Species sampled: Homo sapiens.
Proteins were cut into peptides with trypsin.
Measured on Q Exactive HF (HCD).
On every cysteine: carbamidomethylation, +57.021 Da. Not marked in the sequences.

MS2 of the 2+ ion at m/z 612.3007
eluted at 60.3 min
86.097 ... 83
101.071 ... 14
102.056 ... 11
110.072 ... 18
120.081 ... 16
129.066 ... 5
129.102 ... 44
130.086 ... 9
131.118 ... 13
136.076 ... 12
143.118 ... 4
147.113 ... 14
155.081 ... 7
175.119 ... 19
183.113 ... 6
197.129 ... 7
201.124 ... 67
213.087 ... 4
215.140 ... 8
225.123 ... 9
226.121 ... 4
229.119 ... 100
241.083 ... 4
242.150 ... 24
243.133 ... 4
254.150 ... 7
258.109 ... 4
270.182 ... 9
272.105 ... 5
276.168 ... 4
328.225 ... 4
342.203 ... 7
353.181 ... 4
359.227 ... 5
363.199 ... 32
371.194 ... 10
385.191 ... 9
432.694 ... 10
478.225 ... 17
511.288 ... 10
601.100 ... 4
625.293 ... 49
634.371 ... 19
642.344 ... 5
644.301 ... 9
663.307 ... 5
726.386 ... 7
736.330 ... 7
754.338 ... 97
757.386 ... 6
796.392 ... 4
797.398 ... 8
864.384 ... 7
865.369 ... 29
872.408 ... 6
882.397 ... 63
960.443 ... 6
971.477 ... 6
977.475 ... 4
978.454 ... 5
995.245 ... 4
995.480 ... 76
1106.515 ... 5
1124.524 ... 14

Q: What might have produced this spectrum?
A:
  VELQEFDSTR 0.99

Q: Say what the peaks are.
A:
86.10	immonium L/I
101.07	immonium Q
102.06	immonium E
120.08	immonium F
175.12	y1
201.12	a2
215.14	int(EL-CO)
225.12	int(EL-H2O)
229.12	b2
242.15	int(LQ)
243.13	int(EL)
258.11	int(QE)
276.17	y2
342.20	b3
353.18	int(ELQ-H2O)
363.20	y3
371.19	int(ELQ)
432.69	y7-H2O++
478.23	y4
625.29	y5
736.33	y6-H2O
754.34	y6
864.38	y7-H2O
865.37	y7-NH3
882.40	y7
977.48	y8-H2O
978.45	y8-NH3
995.48	y8
1106.52	y9-H2O
1124.52	y9

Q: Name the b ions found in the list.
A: b2 and b3.